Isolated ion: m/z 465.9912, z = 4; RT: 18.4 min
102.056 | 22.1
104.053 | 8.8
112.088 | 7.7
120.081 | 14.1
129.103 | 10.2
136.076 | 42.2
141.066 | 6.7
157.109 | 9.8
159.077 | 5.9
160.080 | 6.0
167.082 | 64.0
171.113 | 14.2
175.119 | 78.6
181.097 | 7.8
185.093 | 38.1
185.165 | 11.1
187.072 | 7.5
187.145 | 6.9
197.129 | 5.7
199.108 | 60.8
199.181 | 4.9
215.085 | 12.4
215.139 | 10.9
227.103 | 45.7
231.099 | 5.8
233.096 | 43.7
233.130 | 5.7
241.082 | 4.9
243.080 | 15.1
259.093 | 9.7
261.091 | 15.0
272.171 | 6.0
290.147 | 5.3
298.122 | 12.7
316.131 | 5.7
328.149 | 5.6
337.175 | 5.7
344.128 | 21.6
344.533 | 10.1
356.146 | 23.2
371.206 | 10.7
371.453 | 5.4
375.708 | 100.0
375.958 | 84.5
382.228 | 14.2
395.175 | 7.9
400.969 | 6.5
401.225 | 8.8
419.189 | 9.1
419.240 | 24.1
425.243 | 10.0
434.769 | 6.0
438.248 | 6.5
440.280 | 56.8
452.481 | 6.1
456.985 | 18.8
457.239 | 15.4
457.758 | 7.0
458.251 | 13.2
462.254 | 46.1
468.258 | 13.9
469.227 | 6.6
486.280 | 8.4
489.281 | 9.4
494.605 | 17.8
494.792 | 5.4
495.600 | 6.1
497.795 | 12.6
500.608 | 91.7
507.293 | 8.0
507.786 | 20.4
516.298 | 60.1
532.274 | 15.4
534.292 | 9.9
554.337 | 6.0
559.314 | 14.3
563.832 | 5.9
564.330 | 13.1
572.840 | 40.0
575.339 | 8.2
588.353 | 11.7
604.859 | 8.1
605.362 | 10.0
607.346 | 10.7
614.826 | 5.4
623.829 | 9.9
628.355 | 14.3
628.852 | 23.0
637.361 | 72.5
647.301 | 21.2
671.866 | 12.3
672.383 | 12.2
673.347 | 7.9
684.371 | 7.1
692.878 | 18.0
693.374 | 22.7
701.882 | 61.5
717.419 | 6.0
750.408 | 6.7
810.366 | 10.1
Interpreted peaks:
175.119  y1 +R
575.339  y4 +PFR
516.298  y8++
344.533  y8+++
572.840  y9++ +I
382.228  y9+++
637.361  y10++ +E
425.243  y10+++
701.882  y11++ +E
468.258  y11+++
750.408  y12++ +P
500.608  y12+++
375.708  y12++++
534.292  y13+++ +T
400.969  y13++++
261.091  b2 +EM
157.109  y1-H2O
401.225  y6-NH3++
457.758  y7-H2O++
458.251  y7-NH3++
507.293  y8-H2O++
507.786  y8-NH3++
563.832  y9-H2O++
564.330  y9-NH3++
628.355  y10-H2O++
628.852  y10-NH3++
692.878  y11-H2O++
693.374  y11-NH3++
243.080  b2-H2O
344.128  b3-H2O
102.056  a1
233.096  a2
171.113  int. TP-CO
181.097  int. TP-H2O
199.108  int. TP
227.103  int. PE
231.099  int. EE-CO
241.082  int. EE-H2O
259.093  int. EE
328.149  int. TPE
356.146  int. PEE
469.227  int. PEEI
104.053  immonium M
112.088  immonium R-NH3
120.081  immonium F
375.958  y12++++ iso1
ID: EMTPEEIVNSRPFRR, 99%
Mods: none; Calculated monoisotopic mass: 1859.9312 Da; Mass error: +2.4 ppm; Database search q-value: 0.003; Precursor neutral mass: 1859.936 Da

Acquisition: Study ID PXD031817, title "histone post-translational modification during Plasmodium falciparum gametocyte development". This sample is of Plasmodium falciparum 3D7 origin. Sample conditions: strain: 3D7; material: gametocytes; extract: acid-extracted histones, in-gel digest. Peptides were produced with trypsin as the protease. The peptides were measured on Q Exactive Plus.